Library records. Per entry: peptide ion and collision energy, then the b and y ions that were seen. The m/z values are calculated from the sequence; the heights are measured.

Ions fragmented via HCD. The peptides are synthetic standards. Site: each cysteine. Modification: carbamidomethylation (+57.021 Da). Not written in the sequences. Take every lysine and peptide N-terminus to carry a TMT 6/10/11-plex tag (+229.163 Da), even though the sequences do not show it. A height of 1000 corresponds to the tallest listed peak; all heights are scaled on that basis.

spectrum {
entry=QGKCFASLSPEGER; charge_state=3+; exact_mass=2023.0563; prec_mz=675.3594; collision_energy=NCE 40
Ion m/z	Abundance	label
175.119	1000	y1
619.342	370	b7++
361.183	280	y3
575.826	210	b6++
675.884	210	b8++
719.400	210	b9++
925.480	200	b13++
587.278	170	y5
874.427	160	y8
832.448	150	b11++
358.229	140	b1
540.307	140	b5++
945.464	130	y9
674.310	120	y6
466.773	110	b4++
833.925	110	y13++
787.394	90	y7
1092.532	80	y10
1252.563	80	y11
304.162	70	y2
386.758	60	b3++
805.414	50	y12++
120.081	40	Imm-F
1237.676	40	b7
415.250	30	b2
490.226	30	y4
860.958	30	b12++
294.143	20	y5++
}

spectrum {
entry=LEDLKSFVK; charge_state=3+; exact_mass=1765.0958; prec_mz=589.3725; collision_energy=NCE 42
Ion m/z	Abundance	label
376.276	1000	y1
587.324	670	b3
590.397	610	y6++
709.445	290	y4
343.254	250	b1
472.297	220	b2
475.344	200	y2
622.413	180	y3
712.432	150	y8++
572.853	130	b6++
529.337	120	b5++
695.921	110	b8++
646.387	100	b7++
647.910	90	y7++
700.408	70	b4
533.855	40	y5++
}

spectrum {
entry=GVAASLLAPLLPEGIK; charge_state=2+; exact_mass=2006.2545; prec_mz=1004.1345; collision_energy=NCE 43
Ion m/z	Abundance	label
615.366	1000	b5
772.477	730	y5
728.450	680	b6
457.297	530	b3
376.276	510	y1
528.334	510	b4
841.534	500	b7
386.260	460	b2
546.381	380	y3
912.572	350	b8
287.192	310	b1
1095.698	140	y8
885.561	110	y6
489.360	90	y2
675.424	60	y4
1122.708	30	b10
1166.735	30	y9
1009.624	20	b9
1279.819	10	y10
}